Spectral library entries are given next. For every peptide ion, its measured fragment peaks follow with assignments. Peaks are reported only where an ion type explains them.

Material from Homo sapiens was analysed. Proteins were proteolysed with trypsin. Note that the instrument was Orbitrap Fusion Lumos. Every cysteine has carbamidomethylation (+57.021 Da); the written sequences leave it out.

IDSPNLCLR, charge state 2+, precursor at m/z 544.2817
157.098: 11 (internal-SP-CO)
175.121: 15 (y1+)
185.092: 7 (internal-SP)
201.124: 31 (a2+)
203.067: 9 (internal-DS)
212.103: 6 (internal-PN)
229.119: 73 (b2+)
288.203: 8 (y2+)
316.151: 15 (b3+)
378.197: 12 (y6-NH3++)
386.712: 69 (y6++)
421.223: 21 (y7-H2O++)
430.228: 30 (y7++)
448.235: 33 (y3+)
561.319: 35 (y4+)
675.362: 52 (y5+)
772.416: 100 (y6+)
842.426: 6 (y7-NH3+)
859.448: 93 (y7+)
956.463: 12 (y8-H2O+)
974.474: 77 (y8+)
Estimated probability: 99%